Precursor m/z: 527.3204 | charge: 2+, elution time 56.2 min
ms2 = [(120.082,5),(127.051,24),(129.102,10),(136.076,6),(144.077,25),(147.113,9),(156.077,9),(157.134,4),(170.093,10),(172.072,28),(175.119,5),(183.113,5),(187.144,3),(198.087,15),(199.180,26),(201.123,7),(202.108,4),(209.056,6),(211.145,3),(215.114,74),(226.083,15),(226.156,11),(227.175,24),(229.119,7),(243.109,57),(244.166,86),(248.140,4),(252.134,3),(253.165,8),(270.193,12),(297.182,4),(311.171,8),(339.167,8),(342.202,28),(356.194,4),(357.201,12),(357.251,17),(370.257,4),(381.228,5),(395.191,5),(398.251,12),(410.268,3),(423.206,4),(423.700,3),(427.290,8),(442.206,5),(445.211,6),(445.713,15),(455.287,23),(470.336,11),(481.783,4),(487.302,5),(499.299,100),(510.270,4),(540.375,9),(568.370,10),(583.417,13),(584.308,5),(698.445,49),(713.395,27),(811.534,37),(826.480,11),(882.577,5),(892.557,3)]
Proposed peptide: (cam)-NALDLLLPK
Conf.: 80%
Also possible: other (prob. 20%)
Annotated peaks:
- y1-H2O, 129.102
- a1, 144.077
- y1, 147.113
- b1, 172.072
- int LL-CO, 199.180
- int LD-CO, 201.123
- int LP, 211.145
- a2, 215.114
- b2-NH3, 226.083
- y2-H2O, 226.156
- int LL, 227.175
- int LD, 229.119
- b2, 243.109
- y2, 244.166
- b3-NH3, 339.167
- int LDL, 342.202
- b3, 356.194
- y3, 357.251
- int LDLL, 455.287
- y4, 470.336
- y5, 583.417
- b5, 584.308
- y6, 698.445
- y7, 811.534
- y8, 882.577

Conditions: Derived from Homo sapiens. Digested with trypsin. Run on Q Exactive, fragmented with HCD.